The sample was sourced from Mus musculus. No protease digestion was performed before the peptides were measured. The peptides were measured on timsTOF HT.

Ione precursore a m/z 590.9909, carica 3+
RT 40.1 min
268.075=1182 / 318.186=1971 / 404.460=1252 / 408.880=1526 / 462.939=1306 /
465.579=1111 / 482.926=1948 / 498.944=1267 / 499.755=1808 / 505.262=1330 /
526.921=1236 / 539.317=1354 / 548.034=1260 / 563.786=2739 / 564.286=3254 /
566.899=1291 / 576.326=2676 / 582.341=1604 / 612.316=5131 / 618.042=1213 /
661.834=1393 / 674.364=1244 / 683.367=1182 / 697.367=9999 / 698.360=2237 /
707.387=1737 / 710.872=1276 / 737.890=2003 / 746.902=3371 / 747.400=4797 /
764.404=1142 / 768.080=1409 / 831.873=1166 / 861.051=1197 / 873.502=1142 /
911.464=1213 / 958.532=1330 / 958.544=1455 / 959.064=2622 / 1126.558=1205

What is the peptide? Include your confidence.
KHVNVEGFSQPVAVFL
Confidence: 0.99

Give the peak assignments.
b6 = 707.387; b7 = 764.404; b8 = 911.464; b9++ = 499.755; b10 = 1126.558; b10++ = 563.786; b11++ = 612.316; b12++ = 661.834; b13++ = 697.367; b14++ = 746.902; b14-H2O++ = 737.890; b10++ 13C = 564.286; b14++ 13C = 747.400

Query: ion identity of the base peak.
The ion b13++ accounts for m/z 697.367: the first 13 residues (KHVNVEGFSQPVA), charge 2+.

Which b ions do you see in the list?
b6, b7, b8, b9, b10, b11, b12, b13 and b14.

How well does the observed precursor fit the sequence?
Theoretical m/z 590.9894; mass error +2.5 ppm.